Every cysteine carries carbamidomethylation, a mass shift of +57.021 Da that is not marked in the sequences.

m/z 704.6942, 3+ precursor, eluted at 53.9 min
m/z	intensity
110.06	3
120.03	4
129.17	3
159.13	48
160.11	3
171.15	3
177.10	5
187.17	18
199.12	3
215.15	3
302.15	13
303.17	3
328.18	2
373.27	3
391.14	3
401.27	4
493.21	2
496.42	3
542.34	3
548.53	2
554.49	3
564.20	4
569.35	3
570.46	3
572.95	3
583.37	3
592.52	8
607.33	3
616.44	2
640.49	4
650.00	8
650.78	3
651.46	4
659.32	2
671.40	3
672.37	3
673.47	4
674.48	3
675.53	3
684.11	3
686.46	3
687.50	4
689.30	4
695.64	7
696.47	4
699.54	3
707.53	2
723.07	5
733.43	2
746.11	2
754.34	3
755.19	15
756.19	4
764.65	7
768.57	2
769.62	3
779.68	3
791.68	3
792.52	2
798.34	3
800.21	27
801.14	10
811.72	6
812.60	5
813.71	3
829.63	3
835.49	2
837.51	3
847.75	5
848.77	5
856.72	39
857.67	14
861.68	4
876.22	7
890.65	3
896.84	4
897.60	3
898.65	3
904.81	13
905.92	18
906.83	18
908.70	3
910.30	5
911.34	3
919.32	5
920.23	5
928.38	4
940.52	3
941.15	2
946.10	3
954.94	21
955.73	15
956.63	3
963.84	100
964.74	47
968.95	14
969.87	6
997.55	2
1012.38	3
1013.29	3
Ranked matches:
1) SVDVLANDDNRRPLIEQSA [0.99]
Mods: none | Mass error: +0.0 ppm | Backbone bonds with an ion: 7 of 18 | Protein: Transmembrane protein (TGME49_218240, A0A125YRT6) | Residues: 1228-1246 | Protein's organism: Toxoplasma gondii | Stretches of unproven order: S1-V2, A6-D9, N10-E16, S18-A19
Marked peaks: [(159.13, "a2"), (177.10, "y2"), (187.17, "b2"), (302.15, "b3"), (401.27, "b4"), (592.52, "y10 2+"), (800.21, "y14 2+"), (856.72, "y15 2+"), (904.81, "b16 2+"), (905.92, "y16 2+"), (954.94, "y17-NH3 2+ or y17-H2O 2+"), (963.84, "y17 2+"), (968.95, "b17 2+")]

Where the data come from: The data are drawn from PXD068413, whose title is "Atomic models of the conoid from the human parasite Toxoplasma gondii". Source species: Toxoplasma gondii. Proteolysis was carried out with trypsin. Run on Orbitrap Eclipse. Low-resolution MS/MS; allow 0.5 m/z on fragment masses.